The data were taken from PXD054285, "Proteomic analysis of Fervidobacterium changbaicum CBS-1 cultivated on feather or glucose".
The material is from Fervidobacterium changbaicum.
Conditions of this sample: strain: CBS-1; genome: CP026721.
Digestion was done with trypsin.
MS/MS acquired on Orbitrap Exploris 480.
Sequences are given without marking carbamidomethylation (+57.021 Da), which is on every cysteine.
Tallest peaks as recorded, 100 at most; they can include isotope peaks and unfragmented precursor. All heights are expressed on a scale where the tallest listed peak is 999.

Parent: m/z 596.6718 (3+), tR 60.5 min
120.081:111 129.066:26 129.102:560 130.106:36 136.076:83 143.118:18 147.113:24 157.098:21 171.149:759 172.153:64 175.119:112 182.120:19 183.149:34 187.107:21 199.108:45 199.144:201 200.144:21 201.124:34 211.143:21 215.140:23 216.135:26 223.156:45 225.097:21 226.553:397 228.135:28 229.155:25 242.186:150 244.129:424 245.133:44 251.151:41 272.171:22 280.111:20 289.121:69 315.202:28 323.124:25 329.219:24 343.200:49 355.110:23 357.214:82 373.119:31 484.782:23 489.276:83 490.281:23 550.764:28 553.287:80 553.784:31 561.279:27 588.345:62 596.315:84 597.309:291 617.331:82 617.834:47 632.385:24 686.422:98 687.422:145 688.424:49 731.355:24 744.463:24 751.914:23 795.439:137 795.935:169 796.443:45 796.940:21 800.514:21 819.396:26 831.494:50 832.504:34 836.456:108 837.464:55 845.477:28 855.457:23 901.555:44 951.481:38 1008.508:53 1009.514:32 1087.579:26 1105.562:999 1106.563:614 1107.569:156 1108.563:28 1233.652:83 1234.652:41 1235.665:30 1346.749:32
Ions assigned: 120.08: imm. F | 129.10: int(GV-28) | 130.11: int(GV-28) isotope | 157.10: int(GV) | 171.15: a2 | 172.15: a2 isotope | 175.12: y1 | 187.11: int(VS) | 199.14: b2 | 201.12: int(VT) | 242.19: int(LK) | 244.13: int(VSG) | 245.13: int(VSG) isotope | 315.20: a4 | 343.20: b4 | 357.21: int(SGVL) | 489.28: y4 | 490.28: y4 isotope | 553.29: y10^2+ | 553.78: y10^2+ isotope | 588.35: y5 | 617.33: y11^2+ | 617.83: y11^2+ isotope | 751.91: y14^2+ | 795.44: y15^2+ | 795.94: y15^2+ isotope | 796.44: y15^2+ 2nd isotope | 796.94: y15^2+ 3rd isotope | 836.46: y7 | 837.46: y7 isotope | 951.48: y8 | 1008.51: y9 | 1009.51: y9 isotope | 1105.56: y10 | 1106.56: y10 isotope | 1107.57: y10 2nd isotope | 1108.56: y10 3rd isotope | 1233.65: y11 | 1234.65: y11 isotope | 1235.67: y11 2nd isotope | 1346.75: y12
Ranked matches:
#1 VVSGVLKPGDTFVNVTR [99%]
Modifications: none
Bonds covered: 12 of 16